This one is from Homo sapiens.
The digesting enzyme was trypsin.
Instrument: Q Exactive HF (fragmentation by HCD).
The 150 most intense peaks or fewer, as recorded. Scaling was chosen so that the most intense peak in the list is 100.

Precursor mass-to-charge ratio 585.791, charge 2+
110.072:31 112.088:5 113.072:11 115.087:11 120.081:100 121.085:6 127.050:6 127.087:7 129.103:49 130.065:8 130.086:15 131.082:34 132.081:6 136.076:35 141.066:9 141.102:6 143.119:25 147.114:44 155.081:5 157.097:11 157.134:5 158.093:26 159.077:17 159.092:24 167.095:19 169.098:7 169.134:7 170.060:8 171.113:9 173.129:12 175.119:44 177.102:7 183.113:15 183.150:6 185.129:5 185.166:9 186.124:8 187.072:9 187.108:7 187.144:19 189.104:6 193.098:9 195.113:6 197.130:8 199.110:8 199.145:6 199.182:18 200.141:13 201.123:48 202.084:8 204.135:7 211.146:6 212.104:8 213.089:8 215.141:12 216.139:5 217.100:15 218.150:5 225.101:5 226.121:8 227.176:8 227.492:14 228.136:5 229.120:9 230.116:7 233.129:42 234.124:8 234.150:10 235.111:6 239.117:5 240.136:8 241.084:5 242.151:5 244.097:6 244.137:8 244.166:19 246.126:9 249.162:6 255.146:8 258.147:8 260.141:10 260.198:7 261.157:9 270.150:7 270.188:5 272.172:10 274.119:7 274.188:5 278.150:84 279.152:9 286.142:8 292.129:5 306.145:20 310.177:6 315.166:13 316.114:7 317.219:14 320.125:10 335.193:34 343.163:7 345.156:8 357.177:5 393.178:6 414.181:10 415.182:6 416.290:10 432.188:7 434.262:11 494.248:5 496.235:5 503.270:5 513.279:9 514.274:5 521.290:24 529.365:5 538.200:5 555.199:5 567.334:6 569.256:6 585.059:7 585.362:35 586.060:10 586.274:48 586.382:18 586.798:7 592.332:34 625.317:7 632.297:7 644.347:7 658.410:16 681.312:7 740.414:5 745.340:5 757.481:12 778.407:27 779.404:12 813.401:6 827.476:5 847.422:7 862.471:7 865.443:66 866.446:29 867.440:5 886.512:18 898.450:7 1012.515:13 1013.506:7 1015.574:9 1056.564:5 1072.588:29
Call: (+57.02)-TFSWASVTSK
Probability: 80%
Observed mass: 1169.567 Da
Peak assignments:
imm(F) 120.08
a2 278.15
y8 865.44
y1-18 129.10
y1 147.11
y3 335.19
a1 131.08
y6 592.33
y8 iso1 866.45
y7 778.41
y5 521.29
imm(W) 159.09
b2 306.15
b1 159.08
y1-17 130.09
y9 1012.52
y7 iso1 779.40
y4 434.26
a2 iso1 279.15
internal-ASV 258.15
internal-SWA 345.16
internal-ASV-18 240.14
internal-SWAS 432.19
b3 393.18
imm(F) iso1 121.09